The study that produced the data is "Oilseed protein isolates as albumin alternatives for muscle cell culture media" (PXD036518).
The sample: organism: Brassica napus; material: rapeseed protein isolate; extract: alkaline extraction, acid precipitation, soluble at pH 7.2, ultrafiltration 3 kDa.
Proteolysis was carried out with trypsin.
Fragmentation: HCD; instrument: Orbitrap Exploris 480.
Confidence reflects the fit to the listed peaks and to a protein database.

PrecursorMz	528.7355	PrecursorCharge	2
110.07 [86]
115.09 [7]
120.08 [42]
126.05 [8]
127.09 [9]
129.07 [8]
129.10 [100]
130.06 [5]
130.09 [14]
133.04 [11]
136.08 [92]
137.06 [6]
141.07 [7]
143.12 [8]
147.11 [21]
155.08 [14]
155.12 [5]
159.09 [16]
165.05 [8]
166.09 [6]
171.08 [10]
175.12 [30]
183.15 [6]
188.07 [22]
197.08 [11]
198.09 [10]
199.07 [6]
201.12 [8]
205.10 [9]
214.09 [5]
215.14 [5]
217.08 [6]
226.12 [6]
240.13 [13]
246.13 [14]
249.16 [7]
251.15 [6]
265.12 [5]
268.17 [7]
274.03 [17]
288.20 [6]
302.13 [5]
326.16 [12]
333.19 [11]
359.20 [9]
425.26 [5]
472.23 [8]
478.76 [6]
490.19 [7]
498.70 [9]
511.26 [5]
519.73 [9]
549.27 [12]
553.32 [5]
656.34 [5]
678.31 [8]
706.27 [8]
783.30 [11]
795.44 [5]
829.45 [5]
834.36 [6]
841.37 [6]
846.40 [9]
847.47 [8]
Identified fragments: 205.10 y1 +W; 333.19 y2 +K; 549.27 y4 +SE; 678.31 y5 +E; 841.37 y6 +Y; 198.09 b2-18; 199.07 b2-17; 490.19 b4-18; 706.27 b6-18; 834.36 b7-18; 519.73 precursor-18^2; 136.08 imm. Y; 159.09 imm. W
Candidate peptides:
1. QSYESEKW [0.90]
Modified residues: none; Precursor error: +0.4 ppm; Bond coverage: 5 of 7; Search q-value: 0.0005; Precursor neutral mass: 1055.456 Da; Peptide ends: one end was not made by the enzyme; Residues whose order the peaks leave open: Q1-S2, S5-E6